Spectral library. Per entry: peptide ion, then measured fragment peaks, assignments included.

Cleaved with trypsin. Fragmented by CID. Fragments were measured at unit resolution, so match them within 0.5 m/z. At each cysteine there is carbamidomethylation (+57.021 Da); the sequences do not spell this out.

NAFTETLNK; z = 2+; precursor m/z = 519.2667
• 158.14: 7 (a2)
• 186.07: 11 (b2)
• 226.22: 3
• 261.18: 6 (y2)
• 274.27: 2
• 288.21: 2
• 315.21: 5 (b3-H2O)
• 316.24: 5
• 333.28: 33 (b3)
• 334.23: 2
• 341.27: 2
• 344.07: 4
• 344.99: 2
• 357.88: 3
• 373.29: 2
• 374.30: 5 (y3)
• 383.26: 2
• 386.26: 2
• 389.29: 3
• 394.00: 2
• 394.99: 5
• 426.85: 13 (y7²⁺)
• 434.22: 9 (b4)
• 435.94: 3
• 528.27: 2
• 545.19: 3 (b5-H2O)
• 546.28: 3 (b5-NH3)
• 563.28: 2 (b5)
• 594.46: 3
• 604.32: 21 (y5)
• 605.35: 3 (y5+i)
• 627.44: 3
• 628.45: 3
• 629.60: 5
• 630.45: 4
• 634.38: 2
• 647.18: 2
• 664.34: 3 (b6)
• 665.35: 4
• 666.34: 3
• 687.41: 5 (y6-H2O)
• 694.01: 3
• 705.37: 98 (y6)
• 706.53: 10 (y6+i)
• 715.28: 3
• 726.55: 4
• 727.57: 2
• 742.37: 2
• 759.38: 3 (b7-H2O)
• 760.40: 2
• 776.71: 2
• 777.48: 2 (b7)
• 821.44: 3
• 822.44: 3
• 834.48: 13 (y7-H2O)
• 835.50: 3
• 839.48: 2
• 852.48: 100 (y7)
• 853.47: 14 (y7+i)
• 874.43: 2 (b8-NH3)
• 891.50: 3 (b8)
• 892.46: 3
• 923.47: 3 (y8)
• 933.40: 7
Confidence: 0.99

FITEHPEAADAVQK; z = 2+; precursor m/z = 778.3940
• 233.24: 3 (a2)
• 258.27: 5
• 300.22: 3
• 353.27: 4
• 368.24: 4
• 371.24: 5
• 389.31: 4
• 411.36: 3
• 428.30: 13 (y4-NH3)
• 429.38: 4 (y4-NH3+i)
• 445.35: 12 (y4)
• 460.37: 3
• 464.96: 4
• 466.24: 4
• 473.28: 2 (b4-H2O)
• 484.28: 7
• 491.25: 3 (b4)
• 492.31: 3
• 502.26: 4
• 515.29: 4
• 524.41: 7
• 533.40: 13 (y10²⁺)
• 556.35: 3
• 560.30: 4 (y5)
• 561.28: 9
• 562.28: 4
• 583.32: 5
• 595.29: 2
• 600.31: 21 (a5)
• 601.41: 5
• 610.18: 3
• 613.28: 4 (y6-H2O)
• 627.41: 3
• 628.35: 28 (b5)
• 629.29: 7 (b5+i)
• 630.46: 3
• 631.35: 5 (y6)
• 632.38: 3 (y6+i)
• 648.55: 30 (y12²⁺)
• 686.46: 3
• 695.40: 3
• 696.45: 10
• 697.42: 6
• 702.39: 7 (y7)
• 831.43: 3 (y8)
• 854.42: 4 (b7)
• 910.60: 3
• 911.57: 4
• 925.50: 3 (b8)
• 928.49: 100 (y9)
• 929.48: 36 (y9+i)
• 996.53: 3 (b9)
• 1065.55: 12 (y10)
• 1066.53: 5 (y10+i)
• 1111.52: 14 (b10)
• 1112.54: 6 (b10+i)
• 1182.57: 10 (b11)
• 1183.68: 3 (b11+i)
• 1281.60: 19 (b12)
• 1282.70: 9 (b12+i)
• 1295.67: 4 (y12)
• 1296.69: 3 (y12+i)
• 1409.65: 5 (b13)
• 1410.68: 6
Confidence: 0.99

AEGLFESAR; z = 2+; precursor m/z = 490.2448
• 155.09: 2
• 173.09: 7 (a2)
• 175.19: 4 (y1)
• 201.04: 12 (b2)
• 241.14: 2
• 246.21: 2 (y2)
• 255.18: 4
• 258.17: 13 (b3)
• 269.27: 2
• 272.24: 2
• 274.26: 4
• 282.26: 2
• 300.18: 2
• 303.28: 4
• 305.30: 3
• 325.28: 5
• 326.25: 3
• 333.28: 12 (y3)
• 343.28: 29 (a4)
• 344.26: 6
• 353.22: 4 (b4-H2O)
• 360.41: 2
• 361.28: 17
• 362.26: 5
• 398.21: 5
• 400.39: 2
• 401.31: 3
• 402.06: 3
• 403.64: 2
• 411.09: 2
• 500.23: 2 (b5-H2O)
• 509.29: 2
• 514.95: 11
• 515.71: 3
• 518.17: 7
• 520.65: 2
• 531.55: 3
• 534.02: 3
• 538.94: 6
• 539.86: 2
• 547.52: 2
• 559.51: 3
• 571.51: 2
• 572.23: 2
• 574.49: 2
• 581.65: 3
• 591.26: 2 (y5-H2O)
• 595.17: 16
• 595.87: 4
• 602.49: 5
• 609.31: 100 (y5)
• 610.31: 14 (y5+i)
• 619.03: 3
• 620.09: 2
• 625.59: 2
• 634.66: 3
• 647.33: 5 (b6)
• 665.13: 3
• 678.24: 3
• 679.07: 2
• 722.43: 6 (y6)
• 734.42: 2 (b7)
• 779.44: 63 (y7)
• 780.45: 11 (y7+i)
Confidence: 0.99

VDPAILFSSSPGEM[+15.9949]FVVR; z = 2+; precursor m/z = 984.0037
• 367.34: 9
• 496.30: 25 (b5)
• 510.29: 8 (y9-H2O²⁺)
• 514.27: 8
• 520.33: 9 (y4)
• 542.33: 11
• 603.37: 32
• 609.36: 28 (b6)
• 629.37: 8
• 657.31: 8
• 667.37: 15 (y5)
• 678.40: 9
• 744.45: 17
• 756.43: 66 (b7)
• 757.45: 17 (b7+i)
• 765.54: 8
• 778.17: 22
• 796.45: 7 (y6)
• 797.47: 9
• 825.44: 21 (b8-H2O)
• 826.48: 12 (b8-H2O+i)
• 842.82: 10
• 843.50: 42 (b8)
• 844.43: 11 (b8+i)
• 845.26: 8
• 853.47: 14 (y7)
• 859.15: 22
• 886.54: 12
• 895.59: 7
• 999.49: 43 (b10-H2O)
• 1000.51: 17 (b10-H2O+i)
• 1017.51: 30 (b10)
• 1018.52: 9 (b10+i)
• 1037.54: 100 (y9)
• 1038.56: 31 (y9+i)
• 1060.65: 8
• 1073.55: 9
• 1080.40: 14
• 1088.56: 27
• 1089.55: 12
• 1124.54: 63 (y10)
• 1125.57: 28 (y10+i)
• 1147.68: 8
• 1175.58: 24
• 1176.58: 9
• 1187.59: 28
• 1188.57: 14
• 1193.50: 7 (y11-H2O)
• 1211.57: 90 (y11)
• 1212.59: 39 (y11+i)
• 1274.69: 26
• 1275.74: 10
• 1322.69: 13
• 1358.63: 58 (y12)
• 1359.67: 27 (y12+i)
• 1370.79: 13
• 1371.73: 9
• 1435.67: 10
• 1471.74: 42 (y13)
• 1472.70: 29 (y13+i)
• 1538.87: 8
• 1694.96: 9
• 1792.92: 18 (b17)
• 1793.91: 19 (b17+i)
Confidence: 0.99